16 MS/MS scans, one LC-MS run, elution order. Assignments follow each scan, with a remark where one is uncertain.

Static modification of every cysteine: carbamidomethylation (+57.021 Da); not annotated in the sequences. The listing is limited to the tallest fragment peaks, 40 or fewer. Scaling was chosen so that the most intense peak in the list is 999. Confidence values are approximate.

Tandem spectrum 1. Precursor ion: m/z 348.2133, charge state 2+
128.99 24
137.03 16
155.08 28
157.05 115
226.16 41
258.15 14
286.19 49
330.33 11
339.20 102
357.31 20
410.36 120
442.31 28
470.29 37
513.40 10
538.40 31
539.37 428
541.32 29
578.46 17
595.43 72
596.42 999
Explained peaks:
155.08 y(1)
226.16 y(2)
410.36 y(4)
539.37 y(5)
596.42 y(6)
157.05 b(2)
286.19 b(3)
357.31 b(4)
470.29 b(5)
541.32 b(6)
578.46 y(6)-H2O
128.99 a(2)
258.15 a(3)
442.31 a(5)
Interpretation: VGEAIAK(+8)
Reliability: 99%
Not ruled out: n/a
Calculated mass: 694.4105 Da
Intensity explained: 89%
Bonds covered: 6 of 6
Protein's organism: Staphylococcus aureus

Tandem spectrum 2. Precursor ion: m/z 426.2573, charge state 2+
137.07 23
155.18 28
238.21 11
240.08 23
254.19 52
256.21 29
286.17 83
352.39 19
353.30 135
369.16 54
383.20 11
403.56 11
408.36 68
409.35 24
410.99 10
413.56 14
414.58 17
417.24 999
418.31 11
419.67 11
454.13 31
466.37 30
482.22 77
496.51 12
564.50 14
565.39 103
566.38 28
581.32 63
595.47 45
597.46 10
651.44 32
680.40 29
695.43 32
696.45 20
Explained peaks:
155.18 y(1)
254.19 y(2)
353.30 y(3)
466.37 y(4)
595.47 y(5)
137.07 y(1)-H2O
240.08 b(2)-NH3
369.16 b(3)-NH3
482.22 b(4)-NH3
581.32 b(5)-NH3
680.40 b(6)-NH3
417.24 precursor-H2O 2+
Interpretation: QQEIVVK(+8)
Reliability: 99%
Not ruled out: n/a
Calculated mass: 850.5004 Da
Intensity explained: 72%
Bonds covered: 5 of 6

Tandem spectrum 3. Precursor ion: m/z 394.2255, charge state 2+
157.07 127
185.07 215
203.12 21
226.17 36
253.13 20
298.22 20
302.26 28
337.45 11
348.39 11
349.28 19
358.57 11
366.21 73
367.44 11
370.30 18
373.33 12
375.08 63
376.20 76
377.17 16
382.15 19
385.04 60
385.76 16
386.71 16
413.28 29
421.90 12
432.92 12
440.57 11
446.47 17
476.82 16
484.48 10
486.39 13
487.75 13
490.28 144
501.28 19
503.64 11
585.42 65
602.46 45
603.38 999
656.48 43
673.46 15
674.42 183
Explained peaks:
490.28 y(4)
603.38 y(5)
302.26 y(5) 2+
674.42 y(6)
185.07 b(2)
298.22 b(3)
413.28 b(4)
585.42 y(5)-H2O
656.48 y(6)-H2O
157.07 a(2)
Interpretation: LAIDYGK(+8)
Reliability: 98%
Not ruled out: n/a
Calculated mass: 786.4367 Da
Intensity explained: 73%
Bonds covered: 4 of 6
Protein's organism: Staphylococcus aureus

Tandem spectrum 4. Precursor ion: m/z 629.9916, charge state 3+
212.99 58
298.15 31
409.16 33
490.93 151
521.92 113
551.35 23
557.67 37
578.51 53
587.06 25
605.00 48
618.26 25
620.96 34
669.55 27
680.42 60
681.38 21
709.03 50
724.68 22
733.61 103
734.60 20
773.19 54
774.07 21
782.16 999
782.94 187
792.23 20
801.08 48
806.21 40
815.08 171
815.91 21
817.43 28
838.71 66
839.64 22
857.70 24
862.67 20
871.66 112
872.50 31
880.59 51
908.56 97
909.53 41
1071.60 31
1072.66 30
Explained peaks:
551.35 y(4)
680.42 y(5)
817.43 y(6)
490.93 y(7) 2+
782.16 y(12) 2+
521.92 y(12) 3+
838.71 y(13) 2+
212.99 b(2)
908.56 b(8)
1071.60 b(9)
605.00 b(10) 2+
669.55 b(11) 2+
815.08 b(13) 2+
871.66 b(14) 2+
298.15 a(3)
733.61 y(11) 2+ or b(12) 2+
681.38 y(5) isotope
909.53 b(8) isotope
Interpretation: (+26)-EGLPLRSEYHEQYLK
Reliability: 85%
Not ruled out: n/a
Calculated mass: 1886.9527 Da
Intensity explained: 72%
Bonds covered: 8 of 14
Protein's organism: Staphylococcus aureus

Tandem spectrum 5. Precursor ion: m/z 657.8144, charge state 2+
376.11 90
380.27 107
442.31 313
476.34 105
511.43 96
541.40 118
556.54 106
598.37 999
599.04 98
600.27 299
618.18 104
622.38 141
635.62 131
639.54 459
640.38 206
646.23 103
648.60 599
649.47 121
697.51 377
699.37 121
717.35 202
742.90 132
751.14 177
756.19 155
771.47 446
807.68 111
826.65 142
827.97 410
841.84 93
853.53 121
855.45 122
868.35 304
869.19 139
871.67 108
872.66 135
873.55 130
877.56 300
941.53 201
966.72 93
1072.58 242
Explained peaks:
442.31 y(4)
541.40 y(5)
598.37 y(6)
697.51 y(7)
826.65 y(8)
941.53 y(9)
1072.58 y(10)
618.18 b(5)
717.35 b(6)
600.27 b(5)-H2O
699.37 b(6)-H2O
855.45 b(8)-H2O
648.60 precursor-H2O 2+
Interpretation: EIMDEVGVDAAR(+10)
Reliability: 99%
Not ruled out: n/a
Calculated mass: 1313.6161 Da
Intensity explained: 45%
Bonds covered: 7 of 11
Protein's organism: Staphylococcus aureus

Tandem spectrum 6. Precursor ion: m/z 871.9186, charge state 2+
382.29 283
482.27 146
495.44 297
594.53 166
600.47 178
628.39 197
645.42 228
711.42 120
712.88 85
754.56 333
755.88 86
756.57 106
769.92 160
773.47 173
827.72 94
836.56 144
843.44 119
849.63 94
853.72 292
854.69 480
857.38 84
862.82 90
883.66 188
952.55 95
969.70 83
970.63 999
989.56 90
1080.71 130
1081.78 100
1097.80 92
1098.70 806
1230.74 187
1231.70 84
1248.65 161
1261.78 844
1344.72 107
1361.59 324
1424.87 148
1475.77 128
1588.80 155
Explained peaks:
382.29 y(3)
495.44 y(4)
594.53 y(5)
754.56 y(6)
883.66 y(7)
970.63 y(8)
1098.70 y(9)
1261.78 y(10)
1424.87 y(11)
712.88 y(11) 2+
769.92 y(12) 2+
482.27 b(4)
645.42 b(5)
773.47 b(6)
989.56 b(8)
1248.65 b(10)
1361.59 b(11)
1475.77 b(12)
1588.80 b(13)
952.55 y(8)-H2O
1080.71 y(9)-H2O
628.39 b(5)-NH3
756.57 b(6)-NH3
1344.72 b(11)-NH3
843.44 b(7)-NH3 or y(13) 2+
1081.78 y(9)-H2O isotope
Interpretation: GFNYYQSECVINLK(+8)
Reliability: 99%
Not ruled out: n/a
Calculated mass: 1741.8225 Da
Intensity explained: 76%
Bonds covered: 12 of 13
Protein's organism: Staphylococcus aureus

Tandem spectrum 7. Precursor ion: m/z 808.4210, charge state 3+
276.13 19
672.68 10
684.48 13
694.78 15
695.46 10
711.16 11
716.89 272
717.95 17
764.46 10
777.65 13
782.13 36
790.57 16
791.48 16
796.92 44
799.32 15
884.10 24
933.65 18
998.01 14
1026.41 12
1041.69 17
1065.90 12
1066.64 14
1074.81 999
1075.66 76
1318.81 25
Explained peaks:
884.10 y(15) 2+
1074.81 y(19) 2+
716.89 y(19) 3+
Interpretation: FQPGQVLTVVHNNNDLEYTVK(+8)
Reliability: 90%
Not ruled out: n/a
Calculated mass: 2422.2372 Da
Intensity explained: 75%
Bonds covered: 2 of 20
Protein's organism: Staphylococcus aureus

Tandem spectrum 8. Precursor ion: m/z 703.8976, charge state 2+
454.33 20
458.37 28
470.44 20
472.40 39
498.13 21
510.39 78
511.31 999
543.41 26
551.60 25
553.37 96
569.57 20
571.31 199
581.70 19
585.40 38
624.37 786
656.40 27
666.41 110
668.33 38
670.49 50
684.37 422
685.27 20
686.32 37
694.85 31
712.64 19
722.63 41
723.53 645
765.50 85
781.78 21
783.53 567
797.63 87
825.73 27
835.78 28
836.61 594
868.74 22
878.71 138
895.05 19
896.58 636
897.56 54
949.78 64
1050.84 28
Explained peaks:
511.31 y(4)
624.37 y(5)
723.53 y(6)
836.61 y(7)
949.78 y(8)
1050.84 y(9)
458.37 b(5)
571.31 b(6)
684.37 b(7)
783.53 b(8)
896.58 b(9)
553.37 b(6)-H2O
666.41 b(7)-H2O
765.50 b(8)-H2O
878.71 b(9)-H2O
543.41 a(6)
685.27 b(7) isotope
897.56 b(9) isotope
Interpretation: AAVDTLIVIPNDR(+10)
Reliability: 99%
Not ruled out: n/a
Calculated mass: 1405.7804 Da
Intensity explained: 88%
Bonds covered: 6 of 12

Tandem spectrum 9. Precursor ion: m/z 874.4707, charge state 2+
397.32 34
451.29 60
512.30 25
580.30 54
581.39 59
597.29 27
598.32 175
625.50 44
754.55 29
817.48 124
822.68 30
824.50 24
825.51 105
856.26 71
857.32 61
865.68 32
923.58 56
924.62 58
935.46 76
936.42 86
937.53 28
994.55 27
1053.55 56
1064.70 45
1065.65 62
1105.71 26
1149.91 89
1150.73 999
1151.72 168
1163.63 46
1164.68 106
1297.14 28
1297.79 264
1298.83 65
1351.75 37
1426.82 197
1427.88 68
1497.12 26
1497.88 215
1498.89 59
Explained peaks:
397.32 y(3)
512.30 y(4)
625.50 y(5)
754.55 y(6)
825.51 y(7)
924.62 y(8)
1053.55 y(9)
1150.73 y(10)
1297.79 y(11)
1426.82 y(12)
1497.88 y(13)
817.48 y(14) 2+
451.29 b(4)
598.32 b(5)
824.50 b(7)
923.58 b(8)
994.55 b(9)
1351.75 b(12)
580.30 b(5)-H2O
581.39 b(5)-NH3
1105.71 b(10)-H2O
865.68 precursor-H2O 2+
1151.72 y(10) isotope
1298.83 y(11) isotope
1427.88 y(12) isotope
1498.89 y(13) isotope
Interpretation: NK(+8)AEFPEVAELDLVR(+10)
Reliability: 99%
Not ruled out: n/a
Calculated mass: 1746.9271 Da
Intensity explained: 80%
Bonds covered: 12 of 14
Protein's organism: Staphylococcus aureus

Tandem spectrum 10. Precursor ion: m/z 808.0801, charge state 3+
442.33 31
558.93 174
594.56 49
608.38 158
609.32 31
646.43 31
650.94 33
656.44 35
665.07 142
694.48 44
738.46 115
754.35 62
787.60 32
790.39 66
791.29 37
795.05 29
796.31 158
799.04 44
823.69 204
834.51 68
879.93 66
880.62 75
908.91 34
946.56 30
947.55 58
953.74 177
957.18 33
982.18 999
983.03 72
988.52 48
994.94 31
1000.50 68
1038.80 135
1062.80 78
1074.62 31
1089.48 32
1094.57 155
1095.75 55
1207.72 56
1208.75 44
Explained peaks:
879.93 y(16) 2+
953.74 y(17) 2+
982.18 y(18) 2+
1038.80 y(19) 2+
442.33 b(5)-H2O
823.69 y(15) 2+ or y(7)
Interpretation: SGTTIGFIPTMGALHDGHLTMVR(+10)
Reliability: 90%
Not ruled out: n/a
Calculated mass: 2421.2172 Da
Intensity explained: 42%
Bonds covered: 4 of 22
Protein's organism: Staphylococcus aureus

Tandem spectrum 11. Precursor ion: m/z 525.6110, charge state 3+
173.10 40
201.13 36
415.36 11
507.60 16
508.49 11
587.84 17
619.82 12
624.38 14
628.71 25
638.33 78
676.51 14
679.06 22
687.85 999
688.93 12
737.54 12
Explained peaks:
638.33 y(10) 2+
687.85 y(11) 2+
201.13 b(2)
173.10 a(2)
Interpretation: TVVTDYFK(+8)DIEAR(+10)
Reliability: 90%
Not ruled out: n/a
Calculated mass: 1573.8107 Da
Intensity explained: 87%
Bonds covered: 2 of 12
Protein's organism: Staphylococcus aureus

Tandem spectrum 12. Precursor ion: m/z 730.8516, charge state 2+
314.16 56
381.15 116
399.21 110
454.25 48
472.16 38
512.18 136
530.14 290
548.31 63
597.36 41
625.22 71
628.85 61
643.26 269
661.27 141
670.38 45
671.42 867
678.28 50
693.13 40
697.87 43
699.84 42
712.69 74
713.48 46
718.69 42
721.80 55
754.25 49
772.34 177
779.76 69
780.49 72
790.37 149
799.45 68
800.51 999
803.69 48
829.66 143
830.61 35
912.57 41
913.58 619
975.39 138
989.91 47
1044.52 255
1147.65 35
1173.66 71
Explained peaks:
314.16 y(2)
671.42 y(5)
800.51 y(6)
913.58 y(7)
1044.52 y(8)
1173.66 y(9)
548.31 b(5)
661.27 b(6)
790.37 b(7)
1147.65 b(10)
628.85 y(10)-H2O 2+
399.21 b(4)-H2O
530.14 b(5)-H2O
643.26 b(6)-H2O
772.34 b(7)-H2O
721.80 precursor-H2O 2+
Interpretation: EGTEMIEPFIER(+10)
Reliability: 99%
Not ruled out: n/a
Calculated mass: 1459.6892 Da
Intensity explained: 73%
Bonds covered: 6 of 11

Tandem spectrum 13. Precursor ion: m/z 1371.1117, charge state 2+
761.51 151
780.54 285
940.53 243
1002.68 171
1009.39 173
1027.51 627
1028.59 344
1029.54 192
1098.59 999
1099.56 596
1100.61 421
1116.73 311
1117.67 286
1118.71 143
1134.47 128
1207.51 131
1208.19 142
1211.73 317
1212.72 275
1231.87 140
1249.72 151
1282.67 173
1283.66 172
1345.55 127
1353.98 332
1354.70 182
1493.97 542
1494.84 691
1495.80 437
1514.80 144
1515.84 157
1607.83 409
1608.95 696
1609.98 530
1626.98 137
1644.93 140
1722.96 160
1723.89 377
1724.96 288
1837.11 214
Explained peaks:
780.54 y(7)
940.53 y(8)
1027.51 y(9)
1098.59 y(10)
1211.73 y(11)
1282.67 y(12)
1493.97 y(14)
1607.83 y(15)
1722.96 y(16)
761.51 b(8)-NH3
1002.68 b(10)-NH3
1116.73 b(11)-H2O
1626.98 b(16)-NH3
1028.59 y(9) isotope
1099.56 y(10) isotope
1212.72 y(11) isotope
1283.66 y(12) isotope
Interpretation: QSLMGGGFQIDNPNAIASCGCGSSFR(+10)
Reliability: 90%
Not ruled out: n/a
Calculated mass: 2740.2031 Da
Intensity explained: 49%
Bonds covered: 9 of 25

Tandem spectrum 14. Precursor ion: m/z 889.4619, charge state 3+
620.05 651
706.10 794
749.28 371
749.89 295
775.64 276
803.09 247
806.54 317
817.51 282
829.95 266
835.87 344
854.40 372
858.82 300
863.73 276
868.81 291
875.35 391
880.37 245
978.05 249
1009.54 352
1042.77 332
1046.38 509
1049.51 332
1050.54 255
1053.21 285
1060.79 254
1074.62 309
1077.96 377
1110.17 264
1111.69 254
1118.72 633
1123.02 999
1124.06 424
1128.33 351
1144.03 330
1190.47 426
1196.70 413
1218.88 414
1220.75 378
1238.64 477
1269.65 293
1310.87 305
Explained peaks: no ion series assigned
Interpretation: unknown

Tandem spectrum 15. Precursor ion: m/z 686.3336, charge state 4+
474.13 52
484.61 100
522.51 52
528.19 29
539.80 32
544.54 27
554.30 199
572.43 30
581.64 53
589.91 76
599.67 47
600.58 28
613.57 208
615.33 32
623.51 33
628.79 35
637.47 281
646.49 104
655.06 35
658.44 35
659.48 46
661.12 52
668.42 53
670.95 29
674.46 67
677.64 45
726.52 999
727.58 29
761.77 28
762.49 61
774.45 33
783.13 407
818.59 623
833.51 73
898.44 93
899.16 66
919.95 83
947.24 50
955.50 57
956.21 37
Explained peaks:
726.52 y(12) 2+
818.59 y(14) 2+
898.44 y(15) 2+
528.19 b(4)
615.33 b(5)
762.49 b(6)
833.51 b(7)
554.30 b(9) 2+
646.49 b(11) 2+
637.47 b(11)-H2O 2+ or y(16) 3+
783.13 y(13) 2+ or y(20) 3+
Interpretation: DR(+10)DMSFANCALPYVIGEVVEDR(+10)R(+10)
Reliability: 90%
Not ruled out: n/a
Calculated mass: 2741.3044 Da
Intensity explained: 66%
Bonds covered: 7 of 22
Protein's organism: Staphylococcus aureus

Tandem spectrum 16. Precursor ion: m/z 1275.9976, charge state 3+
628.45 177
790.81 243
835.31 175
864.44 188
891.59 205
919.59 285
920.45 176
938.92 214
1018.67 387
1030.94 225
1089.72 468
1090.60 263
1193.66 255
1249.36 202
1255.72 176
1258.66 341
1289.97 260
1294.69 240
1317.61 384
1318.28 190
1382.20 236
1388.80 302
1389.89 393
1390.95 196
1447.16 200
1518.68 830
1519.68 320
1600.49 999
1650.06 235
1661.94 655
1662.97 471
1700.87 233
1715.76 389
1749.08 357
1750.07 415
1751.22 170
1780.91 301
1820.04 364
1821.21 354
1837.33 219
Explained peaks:
919.59 y(8)
1018.67 y(9)
1089.72 y(10)
1289.97 y(12)
1388.80 y(13)
1661.94 y(16)
1749.08 y(17)
1820.04 y(18)
1317.61 y(25) 2+
1382.20 y(26) 2+
628.45 b(6)
1193.66 b(11)
1294.69 b(12)
1780.91 b(16)
1715.76 b(33) 2+
1518.68 y(29) 2+ or b(29) 2+
920.45 y(8) isotope
1090.60 y(10) isotope
1662.97 y(16) isotope
1750.07 y(17) isotope
1821.21 y(18) isotope
Interpretation: K(+8)GAYTVYGSEETPEFLLLASGSEVSLAVEAAK(+8)DLEK(+8)
Reliability: 90%
Not ruled out: n/a
Calculated mass: 3824.9674 Da
Intensity explained: 60%
Bonds covered: 14 of 35
Protein's organism: Staphylococcus aureus

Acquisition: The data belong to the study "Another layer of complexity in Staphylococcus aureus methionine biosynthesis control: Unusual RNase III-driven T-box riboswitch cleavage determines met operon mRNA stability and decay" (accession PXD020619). The sample originates from Staphylococcus aureus subsp. aureus str. Newman. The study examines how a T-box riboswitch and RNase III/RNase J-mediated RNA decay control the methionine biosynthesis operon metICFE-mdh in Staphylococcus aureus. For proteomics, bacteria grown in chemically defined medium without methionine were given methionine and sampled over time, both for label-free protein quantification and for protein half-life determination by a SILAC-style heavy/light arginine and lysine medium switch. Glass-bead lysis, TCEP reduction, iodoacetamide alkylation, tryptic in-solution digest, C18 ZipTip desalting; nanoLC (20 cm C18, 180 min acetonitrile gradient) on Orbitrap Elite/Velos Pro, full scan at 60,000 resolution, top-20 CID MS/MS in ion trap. Proteolytic enzyme: trypsin. Fragmented by CID. Expect fragment mass errors of up to 0.5 m/z.